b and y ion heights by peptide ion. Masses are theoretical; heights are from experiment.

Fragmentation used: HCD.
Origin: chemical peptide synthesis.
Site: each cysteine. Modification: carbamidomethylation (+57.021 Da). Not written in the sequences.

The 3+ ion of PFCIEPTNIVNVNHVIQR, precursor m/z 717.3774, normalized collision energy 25
```
pk 245.13 0.333 b2
pk 405.16 0.417 b3
pk 490.28 0.167 y8(2+)
pk 518.24 0.167 b4
pk 539.81 0.083 y9(2+)
pk 647.29 0.333 b5
pk 752.42 0.917 y13(2+)
pk 766.43 0.167 y6
pk 816.94 0.583 y14(2+)
pk 873.49 0.583 y15(2+)
pk 953.50 1.000 y16(2+)
pk 979.54 0.250 y8
pk 1027.04 0.167 y17(2+)
pk 1078.61 0.083 y9
```

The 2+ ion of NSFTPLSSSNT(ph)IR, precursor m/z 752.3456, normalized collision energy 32
```
pk 175.12 0.220 y1
pk 202.08 0.290 b2
pk 288.20 0.210 y2
pk 349.15 0.550 b3
pk 450.20 0.250 b4
pk 527.75 0.190 y9(2+)
pk 547.25 0.050 b5
pk 670.29 0.040 y5
pk 757.32 0.140 y6
pk 844.36 0.350 y7
pk 1054.49 1.000 y9
pk 1155.54 0.200 y10
pk 1302.61 0.060 y11
```

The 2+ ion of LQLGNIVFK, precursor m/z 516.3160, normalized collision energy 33
```
pk 147.11 0.210 y1
pk 242.15 0.570 b2
pk 294.18 0.270 y2
pk 339.20 0.030 y6(2+)
pk 355.23 0.030 b3
pk 393.25 0.210 y3
pk 506.33 0.050 y4
pk 620.38 0.050 y5
pk 677.40 0.390 y6
pk 790.48 1.000 y7
pk 918.54 0.080 y8
```

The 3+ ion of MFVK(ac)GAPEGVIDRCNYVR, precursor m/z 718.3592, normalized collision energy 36
```
pk 175.12 0.140 y1
pk 279.12 0.250 b2
pk 378.18 0.030 b3
pk 434.22 0.160 y6(2+)
pk 437.25 0.020 y3
pk 626.32 0.230 y10(2+)
pk 711.32 0.040 y5
pk 739.36 0.350 y12(2+)
pk 774.88 0.130 y13(2+)
pk 803.39 1.000 y14(2+)
pk 867.43 0.060 y6
pk 888.45 0.580 y15(2+)
pk 937.98 0.310 y16(2+)
pk 1011.51 0.040 y17(2+)
```

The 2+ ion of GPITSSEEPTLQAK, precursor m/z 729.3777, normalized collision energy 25
```
pk 147.11 0.050 y1
pk 155.08 0.380 b2
pk 218.15 0.130 y2
pk 268.17 0.300 b3
pk 346.21 0.130 y3
pk 369.21 0.310 b4
pk 456.25 0.090 b5
pk 459.29 0.050 y4
pk 543.28 0.050 b6
pk 560.34 0.010 y5
pk 595.80 0.050 y11(2+)
pk 652.34 0.020 y12(2+)
pk 657.39 0.480 y6
pk 672.32 0.080 b7
pk 700.87 0.080 y13(2+)
pk 786.44 0.240 y7
pk 801.36 0.120 b8
pk 915.48 0.240 y8
pk 999.46 0.020 b10
pk 1002.51 0.510 y9
pk 1089.54 0.800 y10
pk 1112.55 0.080 b11
pk 1190.59 1.000 y11
pk 1240.61 0.060 b12
pk 1303.67 0.110 y12
pk 1311.64 0.040 b13
```

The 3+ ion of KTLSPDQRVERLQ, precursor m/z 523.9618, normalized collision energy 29
```
pk 147.08 0.030 y1
pk 230.15 0.040 b2
pk 343.23 0.020 b3
pk 400.74 0.020 y6(2+)
pk 416.26 0.010 y3
pk 430.27 0.020 b4
pk 464.77 1.000 y7(2+)
pk 570.81 0.120 y9(2+)
pk 614.33 0.220 y10(2+)
pk 642.35 0.200 b6
pk 644.37 0.020 y5
pk 670.87 0.520 y11(2+)
pk 721.39 0.880 y12(2+)
```

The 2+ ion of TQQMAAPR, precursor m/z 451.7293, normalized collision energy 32
```
pk 175.12 0.200 y1
pk 230.11 0.450 b2
pk 272.17 0.180 y2
pk 343.21 0.130 y3
pk 358.17 0.100 b3
pk 414.25 0.360 y4
pk 545.29 0.530 y5
pk 673.35 1.000 y6
pk 801.40 0.020 y7
```

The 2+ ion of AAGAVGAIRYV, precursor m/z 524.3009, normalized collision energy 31
```
pk 136.07 0.030 immonium Y
pk 143.08 0.130 b2
pk 200.10 0.280 b3
pk 271.14 0.370 b4
pk 281.15 0.020 y2
pk 370.21 0.070 b5
pk 389.23 0.050 y7(2+)
pk 427.23 0.010 b6
pk 437.25 0.060 y3
pk 550.33 0.090 y4
pk 621.37 0.110 y5
pk 678.39 1.000 y6
pk 767.45 0.020 b9
pk 777.46 0.450 y7
pk 848.50 0.050 y8
pk 905.52 0.220 y9
pk 976.56 0.010 y10
```

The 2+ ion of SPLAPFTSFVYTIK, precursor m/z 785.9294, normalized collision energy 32
```
pk 147.11 0.050 y1
pk 185.09 0.340 b2
pk 260.20 0.040 y2
pk 298.18 1.000 b3
pk 361.24 0.060 y3
pk 369.21 0.600 b4
pk 466.27 0.010 b5
pk 524.31 0.180 y4
pk 601.83 0.130 y10(2+)
pk 623.38 0.080 y5
pk 637.34 0.030 y11(2+)
pk 770.44 0.040 y6
pk 857.48 0.080 y7
pk 958.52 0.130 y8
pk 1047.55 0.010 b10
pk 1105.59 0.080 y9
pk 1202.65 0.800 y10
pk 1273.68 0.130 y11
pk 1386.77 0.040 y12
```

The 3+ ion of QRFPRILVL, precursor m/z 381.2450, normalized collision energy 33
```
pk 132.10 0.500 y1
pk 231.17 0.020 y2
pk 285.17 0.050 b2
pk 343.20 1.000 b5(2+)
pk 399.74 0.530 b6(2+)
pk 432.24 0.030 b3
pk 456.28 0.930 b7(2+)
pk 505.82 0.160 b8(2+)
pk 798.47 0.020 b6
pk 911.56 0.080 b7
```

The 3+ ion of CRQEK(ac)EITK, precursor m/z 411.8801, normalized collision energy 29
```
pk 147.11 0.630 y1
pk 159.07 0.020 b2(2+)
pk 223.10 0.100 b3(2+)
pk 248.16 1.000 y2
pk 317.14 0.350 b2
pk 330.70 0.040 y5(2+)
pk 361.24 0.410 y3
pk 372.68 0.180 b5(2+)
pk 437.20 0.090 b6(2+)
pk 445.20 0.370 b3
pk 490.29 0.640 y4
pk 537.30 0.100 y8(2+)
pk 574.24 0.780 b4
pk 660.39 0.280 y5
pk 744.35 0.180 b5
pk 789.44 0.030 y6
pk 873.39 0.260 b6
```

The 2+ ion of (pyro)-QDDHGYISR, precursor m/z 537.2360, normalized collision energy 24
```
pk 175.12 0.140 y1
pk 262.15 0.310 y2
pk 366.69 0.580 y6(2+)
pk 375.24 0.350 y3
pk 424.21 0.480 y7(2+)
pk 479.15 0.620 b4
pk 536.17 0.300 b5
pk 538.30 0.280 y4
pk 595.32 1.000 y5
pk 699.24 0.340 b6
pk 812.32 0.230 b7
pk 899.35 0.080 b8
```

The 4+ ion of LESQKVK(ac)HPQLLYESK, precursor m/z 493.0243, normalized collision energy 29
```
pk 147.11 0.270 y1
pk 234.14 0.340 y2
pk 243.13 0.230 b2
pk 489.27 0.850 y8(2+)
pk 496.78 0.060 b8(2+)
pk 504.62 0.040 y12(3+)
pk 526.25 0.160 y4
pk 576.32 1.000 y14(3+)
pk 609.34 0.140 b10(2+)
pk 619.34 0.620 y15(3+)
pk 639.33 0.110 y5
pk 642.85 0.050 y10(2+)
pk 665.88 0.140 b11(2+)
pk 692.39 0.120 y11(2+)
pk 722.42 0.060 b12(2+)
pk 752.42 0.210 y6
pk 756.43 0.240 y12(2+)
pk 880.48 0.100 y7
pk 977.53 0.180 y8
```